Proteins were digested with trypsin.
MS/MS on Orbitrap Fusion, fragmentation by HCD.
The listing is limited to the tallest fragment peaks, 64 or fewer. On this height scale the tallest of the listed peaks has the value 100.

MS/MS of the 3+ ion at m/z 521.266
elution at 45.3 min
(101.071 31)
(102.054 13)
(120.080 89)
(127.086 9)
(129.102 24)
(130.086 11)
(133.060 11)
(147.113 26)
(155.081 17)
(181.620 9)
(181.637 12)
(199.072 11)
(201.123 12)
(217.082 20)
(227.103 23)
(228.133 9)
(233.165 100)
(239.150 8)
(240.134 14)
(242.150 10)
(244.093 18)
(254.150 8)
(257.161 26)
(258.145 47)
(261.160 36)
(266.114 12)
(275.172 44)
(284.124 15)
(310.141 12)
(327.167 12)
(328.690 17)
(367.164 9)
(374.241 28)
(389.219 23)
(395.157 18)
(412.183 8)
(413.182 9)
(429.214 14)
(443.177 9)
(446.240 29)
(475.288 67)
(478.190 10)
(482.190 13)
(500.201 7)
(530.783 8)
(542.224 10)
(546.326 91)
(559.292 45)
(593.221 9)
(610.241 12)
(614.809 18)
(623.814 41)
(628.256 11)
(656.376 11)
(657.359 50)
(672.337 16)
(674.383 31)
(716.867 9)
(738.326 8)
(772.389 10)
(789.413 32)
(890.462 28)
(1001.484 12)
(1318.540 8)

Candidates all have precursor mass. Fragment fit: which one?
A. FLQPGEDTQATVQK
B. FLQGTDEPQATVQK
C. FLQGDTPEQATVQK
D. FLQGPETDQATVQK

The answer is FLQGPETDQATVQK, option D. Matched fragment ions of the b and y series: 10 for A, 9 for B, 9 for C and 12 for D.

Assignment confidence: 0.99
Fragment matches: Q immonium 101.071, E immonium 102.054, F immonium 120.080, int. GP-CO 127.086, y1-H2O 129.102, y1-NH3 130.086, y1 147.113, int. GP 155.081, int. TD-H2O 199.072, int. TV 201.123, int. TD 217.082, int. PE 227.103, int. VQ 228.133, a2 233.165, int. LQ 242.150, int. DQ 244.093, y2-H2O 257.161, y2-NH3 258.145, b2 261.160, int. GPE-H2O 266.114, y2 275.172, int. GPE 284.124, y6-H2O++ 328.690, y3 374.241, b3 389.219, int. QGPE 412.183, b4-NH3 429.214, int. PETD 443.177, b4 446.240, y4 475.288, y5 546.326, y6-H2O 656.376, y6-NH3 657.359, b6 672.337, y6 674.383, y7-NH3 772.389, y7 789.413, y8 890.462, y9-H2O 1001.484